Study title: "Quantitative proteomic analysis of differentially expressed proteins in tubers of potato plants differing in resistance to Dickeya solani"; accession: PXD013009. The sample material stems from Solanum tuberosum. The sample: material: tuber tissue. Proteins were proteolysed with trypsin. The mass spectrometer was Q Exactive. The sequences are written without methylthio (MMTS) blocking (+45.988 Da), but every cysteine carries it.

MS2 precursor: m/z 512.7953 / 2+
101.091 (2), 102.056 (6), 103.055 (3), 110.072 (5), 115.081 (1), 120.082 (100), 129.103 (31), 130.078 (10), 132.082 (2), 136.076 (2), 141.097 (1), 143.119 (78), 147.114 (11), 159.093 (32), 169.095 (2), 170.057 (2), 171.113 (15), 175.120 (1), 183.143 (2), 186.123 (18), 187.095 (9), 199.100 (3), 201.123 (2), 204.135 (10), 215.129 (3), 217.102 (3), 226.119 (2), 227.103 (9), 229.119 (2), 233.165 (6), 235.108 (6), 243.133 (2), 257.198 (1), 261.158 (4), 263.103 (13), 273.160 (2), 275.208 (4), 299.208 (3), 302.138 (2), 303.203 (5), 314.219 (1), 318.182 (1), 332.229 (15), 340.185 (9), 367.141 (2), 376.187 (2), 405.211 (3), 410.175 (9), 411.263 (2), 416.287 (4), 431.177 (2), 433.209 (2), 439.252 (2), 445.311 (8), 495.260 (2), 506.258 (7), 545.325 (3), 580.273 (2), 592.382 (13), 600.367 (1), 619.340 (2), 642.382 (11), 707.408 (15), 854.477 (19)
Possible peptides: {"GLFDFIGKK": "99%"}
Modified residues: none | Calculated mass: 1023.5753 Da | Error: +0.7 ppm | Intensity explained: 68% | Cleavages seen: 7 of 8 | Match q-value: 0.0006
Peak labels:
101.091 2 unassigned
102.056 6 unassigned
103.055 3 unassigned
110.072 5 unassigned
115.081 1 unassigned
120.082 100 Imm-F
129.103 31 y(1)-H2O
130.078 10 unassigned
132.082 2 unassigned
136.076 2 unassigned
141.097 1 unassigned
143.119 78 a(2)
147.114 11 y(1)
159.093 32 unassigned
169.095 2 unassigned
170.057 2 unassigned
171.113 15 b(2)
175.120 1 unassigned
183.143 2 unassigned
186.123 18 internal-GK
187.095 9 unassigned
199.100 3 unassigned
201.123 2 unassigned
204.135 10 unassigned
215.129 3 unassigned
217.102 3 unassigned
226.119 2 unassigned
227.103 9 unassigned
229.119 2 unassigned
233.165 6 internal-LF-CO
235.108 6 internal-FD-CO
243.133 2 unassigned
257.198 1 y(2)-H2O
261.158 4 internal-LF
263.103 13 internal-FD
273.160 2 unassigned
275.208 4 y(2)
299.208 3 internal-IGK
302.138 2 unassigned
303.203 5 unassigned
314.219 1 y(3)-H2O
318.182 1 b(3)
332.229 15 y(3)
340.185 9 unassigned
367.141 2 unassigned
376.187 2 internal-LFD
405.211 3 a(4)
410.175 9 unassigned
411.263 2 unassigned
416.287 4 unassigned
431.177 2 unassigned
433.209 2 b(4)
439.252 2 unassigned
445.311 8 y(4)
495.260 2 unassigned
506.258 7 unassigned
545.325 3 unassigned
580.273 2 b(5)
592.382 13 y(5)
600.367 1 unassigned
619.340 2 unassigned
642.382 11 unassigned
707.408 15 y(6)
854.477 19 y(7)